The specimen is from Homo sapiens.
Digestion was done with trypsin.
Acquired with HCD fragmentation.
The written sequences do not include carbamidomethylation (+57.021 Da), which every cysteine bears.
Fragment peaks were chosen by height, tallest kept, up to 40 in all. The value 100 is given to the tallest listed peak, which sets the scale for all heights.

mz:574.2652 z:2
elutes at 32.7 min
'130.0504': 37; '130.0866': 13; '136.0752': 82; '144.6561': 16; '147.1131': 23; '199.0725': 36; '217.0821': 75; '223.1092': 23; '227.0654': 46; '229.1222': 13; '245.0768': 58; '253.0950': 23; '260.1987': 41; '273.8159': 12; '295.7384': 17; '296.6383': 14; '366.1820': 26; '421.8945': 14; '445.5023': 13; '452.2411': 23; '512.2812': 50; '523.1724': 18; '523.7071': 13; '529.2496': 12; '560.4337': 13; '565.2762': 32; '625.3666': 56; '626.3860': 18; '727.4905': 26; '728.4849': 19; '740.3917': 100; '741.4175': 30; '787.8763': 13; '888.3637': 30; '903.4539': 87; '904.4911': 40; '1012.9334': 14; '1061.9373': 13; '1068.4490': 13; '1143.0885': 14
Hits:
1) [Acetyl]-DSYDLHDLK, probability 0.99
Calculated mass: 1146.5193 Da | Precursor error: -3.0 ppm | Intensity explained: 60% | Bonds covered: 6 of 8 | Species: Homo sapiens | Stretches of unproven order: D1-S2, H6-D7
Explained peaks: 147.1131: y1; 260.1987: y2; 512.2812: y4; 625.3666: y5; 740.3917: y6; 903.4539: y7; 452.2411: y7²⁺; 245.0768: b2; 523.1724: b4; 130.0866: y1-NH3; 227.0654: b2-H2O; 130.0504: a1; 217.0821: a2; 253.0950: internal HD; 136.0752: imm. Y